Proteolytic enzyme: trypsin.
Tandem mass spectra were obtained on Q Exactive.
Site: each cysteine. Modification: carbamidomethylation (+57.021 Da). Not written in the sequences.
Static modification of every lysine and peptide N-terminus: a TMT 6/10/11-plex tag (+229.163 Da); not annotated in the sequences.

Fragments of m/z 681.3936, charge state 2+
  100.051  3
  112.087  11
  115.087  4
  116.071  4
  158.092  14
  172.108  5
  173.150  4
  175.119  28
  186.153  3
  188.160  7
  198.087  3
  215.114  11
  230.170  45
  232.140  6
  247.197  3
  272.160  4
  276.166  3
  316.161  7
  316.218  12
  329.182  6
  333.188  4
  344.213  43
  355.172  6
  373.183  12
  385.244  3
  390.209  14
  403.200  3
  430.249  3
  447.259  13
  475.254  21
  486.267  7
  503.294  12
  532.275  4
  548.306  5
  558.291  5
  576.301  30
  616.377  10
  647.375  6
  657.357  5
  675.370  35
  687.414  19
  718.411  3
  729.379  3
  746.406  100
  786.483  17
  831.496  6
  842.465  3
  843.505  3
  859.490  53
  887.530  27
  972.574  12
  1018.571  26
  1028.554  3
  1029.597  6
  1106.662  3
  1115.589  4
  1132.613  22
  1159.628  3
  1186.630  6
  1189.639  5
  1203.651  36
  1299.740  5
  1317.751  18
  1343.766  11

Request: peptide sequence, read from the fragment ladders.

Precursor m/z 681.3936, charge 2+, neutral mass 1360.773 Da.

y series, read from the C-terminus, starting from water plus a proton (19.018):
y1 175.119: +156.101 = R
y2 232.140: +57.021 = G
y3 333.188: +101.048 = T
y4 390.209: +57.021 = G
y5 503.294: +113.085 = L/I
y6 616.377: +113.083 = L/I
y7 687.414: +71.037 = A
y8 786.483: +99.069 = V
y9 887.530: +101.047 = T
y10 1018.571: +131.041 = M
Whole peptide (MH+) minus the last y ion: 343.21 = N with the terminal +229.16

b ladder as read from the N-terminus, with a proton (1.007) as the base:
b1 344.213: +343.206 = N with the terminal +229.16
b2 475.254: +131.041 = M
b3 576.301: +101.047 = T
b4 675.370: +99.069 = V
b5 746.406: +71.036 = A
b6 859.490: +113.084 = L/I
b7 972.574: +113.084 = L/I
b8 1029.597: +57.023 = G
(MH+ - H2O) less the final b ion: 314.17 = residues left unassigned

The sequence assigned to this spectrum is NMTVAIIGTGR, and its computed mass is 1360.770 Da. The ladders do not distinguish L from I.

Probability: 0.99
Matched peaks: 112.087: R-NH3 immonium, 158.092: y1-NH3, 175.119: y1, 215.114: y2-NH3, 230.170: tag ion, 232.140: y2, 272.160: int. TVA, 316.161: y3-NH3, 316.218: a1, 329.182: int. IGTG, 333.188: y3, 344.213: b1, 373.183: y4-NH3, 385.244: int. TVAI, 390.209: y4, 403.200: int. MTVA, 447.259: a2, 475.254: b2, 486.267: y5-NH3, 503.294: y5, 548.306: a3, 558.291: b3-H2O, 576.301: b3, 616.377: y6, 647.375: a4, 657.357: b4-H2O, 675.370: b4, 687.414: y7, 718.411: a5, 729.379: b5-NH3, 746.406: b5, 786.483: y8, 831.496: a6, 842.465: b6-NH3, 859.490: b6, 887.530: y9, 972.574: b7, 1018.571: y10, 1029.597: b8